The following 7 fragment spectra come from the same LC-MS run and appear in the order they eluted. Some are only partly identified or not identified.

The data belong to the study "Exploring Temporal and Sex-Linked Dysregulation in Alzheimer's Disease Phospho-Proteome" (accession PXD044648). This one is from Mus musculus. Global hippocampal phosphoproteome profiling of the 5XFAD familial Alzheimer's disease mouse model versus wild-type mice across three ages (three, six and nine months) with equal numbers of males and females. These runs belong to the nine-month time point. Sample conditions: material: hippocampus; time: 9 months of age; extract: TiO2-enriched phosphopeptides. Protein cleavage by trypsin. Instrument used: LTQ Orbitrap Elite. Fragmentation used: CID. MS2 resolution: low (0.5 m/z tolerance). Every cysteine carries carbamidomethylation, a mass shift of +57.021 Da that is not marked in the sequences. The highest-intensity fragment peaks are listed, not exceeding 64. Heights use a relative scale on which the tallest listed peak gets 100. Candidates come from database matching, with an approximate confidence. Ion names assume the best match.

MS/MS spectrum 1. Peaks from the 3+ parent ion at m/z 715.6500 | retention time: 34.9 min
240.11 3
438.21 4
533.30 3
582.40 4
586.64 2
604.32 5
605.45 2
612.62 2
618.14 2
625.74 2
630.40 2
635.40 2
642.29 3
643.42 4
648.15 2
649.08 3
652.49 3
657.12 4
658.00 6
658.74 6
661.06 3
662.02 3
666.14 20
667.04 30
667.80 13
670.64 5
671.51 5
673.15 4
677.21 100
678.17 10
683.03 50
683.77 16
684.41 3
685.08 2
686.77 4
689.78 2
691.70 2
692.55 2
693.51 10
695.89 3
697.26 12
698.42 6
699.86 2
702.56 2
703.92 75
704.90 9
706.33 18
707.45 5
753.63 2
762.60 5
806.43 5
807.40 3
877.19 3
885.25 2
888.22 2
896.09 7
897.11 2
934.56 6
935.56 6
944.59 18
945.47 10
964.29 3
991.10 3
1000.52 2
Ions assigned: precursor-H3PO4^3 = 683.03 | b19^3 = 667.04 | y18^2 = 944.59 | b6 = 693.51 | y7 = 806.43 | y5 = 604.32 | y7 isotope = 807.40 | b2-H2O = 240.11 | y5 isotope = 605.45
Peptide candidates:
1. EKPNS[+79.9663]GGTKSDSASDSQEIK (confidence 0.85)
2. EKPNSGGT[+79.9663]KSDSASDSQEIK (confidence 0.05)
Molecular formula: C82H138N25O40P
Source protein: Glycylpeptide N-tetradecanoyltransferase 2 (Nmt2, O70311)

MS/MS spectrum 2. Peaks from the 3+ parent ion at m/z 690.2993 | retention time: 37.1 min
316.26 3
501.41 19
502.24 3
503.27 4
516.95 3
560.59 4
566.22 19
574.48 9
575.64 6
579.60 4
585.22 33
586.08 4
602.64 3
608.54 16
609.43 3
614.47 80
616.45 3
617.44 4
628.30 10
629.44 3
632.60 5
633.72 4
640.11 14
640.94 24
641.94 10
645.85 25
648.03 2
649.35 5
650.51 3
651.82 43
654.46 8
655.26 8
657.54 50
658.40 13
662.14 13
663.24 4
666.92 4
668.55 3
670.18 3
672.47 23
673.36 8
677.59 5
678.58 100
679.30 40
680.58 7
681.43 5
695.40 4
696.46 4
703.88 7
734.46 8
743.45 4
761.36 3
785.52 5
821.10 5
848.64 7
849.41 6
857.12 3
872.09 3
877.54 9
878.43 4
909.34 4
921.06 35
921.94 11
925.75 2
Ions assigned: y13^2 = 678.58 | y18^3 = 614.47 | precursor-H3PO4^3 = 657.54 | y18^2 = 921.06 | y11^2 or y17^3 = 585.22 | y10^2 = 501.41 | b6-H2O or y16^3 = 566.22 | y12^2 = 628.30 | b11-H2O^2 = 574.48 | y17^2 = 877.54 | b13^2 = 655.26 | y5 = 503.27
Peptide candidates:
1. EVSGPNETSS[+79.9663]PGSEKPSGSR (confidence 0.65)
2. EVSGPNETS[+79.9663]SPGSEKPSGSR (confidence 0.20)
Source protein: SRC kinase signaling inhibitor 1 (Srcin1, Q9QWI6)

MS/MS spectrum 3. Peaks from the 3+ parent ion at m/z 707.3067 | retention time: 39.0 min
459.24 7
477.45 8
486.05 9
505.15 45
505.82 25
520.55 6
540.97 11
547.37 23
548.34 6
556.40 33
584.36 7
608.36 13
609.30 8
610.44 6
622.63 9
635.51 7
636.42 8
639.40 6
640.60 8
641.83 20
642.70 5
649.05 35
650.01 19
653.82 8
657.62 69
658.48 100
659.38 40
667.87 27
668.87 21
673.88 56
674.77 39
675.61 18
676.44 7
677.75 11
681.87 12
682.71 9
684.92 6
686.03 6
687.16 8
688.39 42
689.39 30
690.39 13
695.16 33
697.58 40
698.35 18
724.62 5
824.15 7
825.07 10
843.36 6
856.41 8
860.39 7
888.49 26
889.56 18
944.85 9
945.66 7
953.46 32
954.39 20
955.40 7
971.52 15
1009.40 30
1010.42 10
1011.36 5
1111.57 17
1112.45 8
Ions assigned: y9^2 = 505.15 | y6 = 688.39 | b13^2 = 556.40 | b11 = 953.46 | y9 = 1009.40 | b16-H3PO4^2 or y14-H2O^2 = 667.87 | b13-H2O^2 = 547.37 | b11 isotope = 954.39 | b13 = 1111.57 | y10^2 = 540.97 | y9 isotope = 1010.42 | b13 isotope = 1112.45 | b11^2 = 477.45 | y4-NH3 = 459.24 | y11^2 = 584.36
Peptide candidates:
1. EERPGAAGGGASAPGS[+79.9663]PDETAR (confidence 0.90)
Molecular formula: C81H131N28O37P
Source protein: Protocadherin-8 (Pcdh8, Q7TSK3)

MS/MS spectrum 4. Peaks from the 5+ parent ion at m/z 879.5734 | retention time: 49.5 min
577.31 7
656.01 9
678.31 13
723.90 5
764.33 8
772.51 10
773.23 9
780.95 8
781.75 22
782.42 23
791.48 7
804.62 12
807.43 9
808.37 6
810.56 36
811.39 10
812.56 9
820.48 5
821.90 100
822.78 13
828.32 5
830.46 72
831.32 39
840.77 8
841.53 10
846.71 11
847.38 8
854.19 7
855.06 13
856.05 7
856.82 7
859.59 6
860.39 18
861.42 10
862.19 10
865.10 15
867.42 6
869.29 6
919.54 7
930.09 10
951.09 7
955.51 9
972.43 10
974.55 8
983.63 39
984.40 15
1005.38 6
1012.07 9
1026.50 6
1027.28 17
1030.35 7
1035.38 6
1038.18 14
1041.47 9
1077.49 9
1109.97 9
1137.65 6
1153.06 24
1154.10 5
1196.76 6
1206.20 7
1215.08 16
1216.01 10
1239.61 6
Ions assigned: b16^2 = 983.63 | y22^3 = 810.56 | b29^3 = 1153.06 | b7 = 860.39 | y22^2 = 1215.08 | y7 = 678.31 | b7 isotope = 861.42 | y8 = 807.43 | b28^3 = 1109.97 | y19^2 = 1012.07 | b9-NH3 or b28-H3PO4^3 = 1077.49 | y6 = 577.31 | b13^2 = 791.48 | y8 isotope = 808.37 | b19-H3PO4^2 = 1137.65
Peptide candidates:
1. MQVDQEEPHTEEQQQQPQT[+79.9663]PAENKAESEEMETSQAGSK (confidence 0.75)
2. MQVDQEEPHTEEQQQQPQTPAENKAES[+79.9663]EEMETSQAGSK (confidence 0.10)
Source protein: Heat shock 70 kDa protein 4 (Hspa4, Q61316)

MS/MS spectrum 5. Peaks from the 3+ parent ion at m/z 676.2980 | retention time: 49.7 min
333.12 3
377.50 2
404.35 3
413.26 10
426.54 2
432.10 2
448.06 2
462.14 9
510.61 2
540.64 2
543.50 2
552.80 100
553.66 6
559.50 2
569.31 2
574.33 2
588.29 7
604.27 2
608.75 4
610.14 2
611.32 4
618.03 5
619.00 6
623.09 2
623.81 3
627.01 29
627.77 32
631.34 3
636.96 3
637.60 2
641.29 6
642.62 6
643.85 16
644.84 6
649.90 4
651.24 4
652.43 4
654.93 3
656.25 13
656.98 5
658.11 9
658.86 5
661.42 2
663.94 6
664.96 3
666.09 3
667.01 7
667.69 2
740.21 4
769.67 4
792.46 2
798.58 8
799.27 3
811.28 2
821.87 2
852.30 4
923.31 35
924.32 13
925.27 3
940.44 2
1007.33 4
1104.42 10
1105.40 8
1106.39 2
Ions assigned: y10^2 = 552.80 | b8 = 923.31 | precursor-H3PO4^3 = 643.85 | b8 isotope = 924.32 | b8-H3PO4^2 = 413.26 | y10 = 1104.42 | b8^2 or b9-H3PO4^2 = 462.14 | y10 isotope = 1105.40 | y11^2 = 588.29 | b7 = 852.30 | b11^2 = 608.75 | b5-NH3 = 651.24 | y6 = 740.21 | y9 = 1007.33 | y12^2 = 623.81
Peptide candidates:
1. RQS[+79.9663]ESIAAPPVASEDM[+15.9949]DK (confidence 0.45)
2. RQSES[+79.9663]IAAPPVASEDM[+15.9949]DK (confidence 0.45)
Source protein: DmX-like protein 2 (Dmxl2, Q8BPN8)

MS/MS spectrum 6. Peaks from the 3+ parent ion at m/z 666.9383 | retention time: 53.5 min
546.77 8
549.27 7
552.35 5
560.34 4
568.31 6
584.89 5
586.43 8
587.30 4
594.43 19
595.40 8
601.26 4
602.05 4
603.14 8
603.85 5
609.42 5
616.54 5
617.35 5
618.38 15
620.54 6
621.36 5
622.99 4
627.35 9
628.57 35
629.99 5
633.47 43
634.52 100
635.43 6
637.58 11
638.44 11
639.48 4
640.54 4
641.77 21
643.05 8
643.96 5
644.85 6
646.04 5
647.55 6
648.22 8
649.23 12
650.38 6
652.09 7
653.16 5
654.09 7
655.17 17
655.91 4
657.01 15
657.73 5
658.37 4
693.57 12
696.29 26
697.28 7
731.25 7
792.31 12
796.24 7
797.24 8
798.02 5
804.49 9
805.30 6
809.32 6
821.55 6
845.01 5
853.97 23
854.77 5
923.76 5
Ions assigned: precursor-H3PO4^3 = 634.52 | y6 = 696.29 | y15^2 = 853.97 | y7-NH3 = 792.31 | b10-H3PO4^2 = 546.77 | y6 isotope = 697.28 | y5 = 549.27 | y7 = 809.32
Peptide candidates:
1. YEDNKGS[+79.9663]NDSIFDSEAK (confidence 0.70)
2. YEDNKGSNDS[+79.9663]IFDSEAK (confidence 0.20)
Source protein: Cytoplasmic phosphatidylinositol transfer protein 1 (Pitpnc1, Q8K4R4)

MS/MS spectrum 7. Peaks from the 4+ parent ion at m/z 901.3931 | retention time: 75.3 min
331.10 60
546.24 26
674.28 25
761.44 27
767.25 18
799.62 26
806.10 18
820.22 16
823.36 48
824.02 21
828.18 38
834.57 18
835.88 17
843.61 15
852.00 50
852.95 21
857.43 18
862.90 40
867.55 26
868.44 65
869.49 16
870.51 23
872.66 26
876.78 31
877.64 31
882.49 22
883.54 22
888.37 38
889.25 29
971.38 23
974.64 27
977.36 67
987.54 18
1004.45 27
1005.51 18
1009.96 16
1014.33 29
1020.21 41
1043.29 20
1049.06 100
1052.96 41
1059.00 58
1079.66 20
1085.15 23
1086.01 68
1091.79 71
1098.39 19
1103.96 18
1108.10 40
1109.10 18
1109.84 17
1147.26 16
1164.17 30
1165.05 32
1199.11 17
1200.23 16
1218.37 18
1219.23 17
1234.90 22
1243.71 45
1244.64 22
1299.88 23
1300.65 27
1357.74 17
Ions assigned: y3 = 331.10 | b22^2 = 1243.71 | b19^2 = 1108.10 | y16^2 = 828.18 | precursor-H3PO4^4 = 876.78 | y7 = 761.44 | b16^2 = 974.64 | y9 = 1004.45 | y5 = 546.24 | y6 = 674.28 | y20^2 = 1085.15 | b23^2 = 1299.88 | y18^2 = 971.38 | y9 isotope = 1005.51 | b24^2 = 1357.74 | b21-H2O^2 = 1199.11
Peptide candidates:
1. EM[+15.9949]PGS[+79.9663]NIESS[+79.9663]PEVEERPAVLSALDQSQSQPSK (confidence 0.40)
2. EM[+15.9949]PGSNIES[+79.9663]S[+79.9663]PEVEERPAVLSALDQSQSQPSK (confidence 0.35)
3. EM[+15.9949]PGS[+79.9663]NIES[+79.9663]SPEVEERPAVLSALDQSQSQPSK (confidence 0.15)
Source protein: Serine/arginine repetitive matrix protein 2 (Srrm2, Q8BTI8)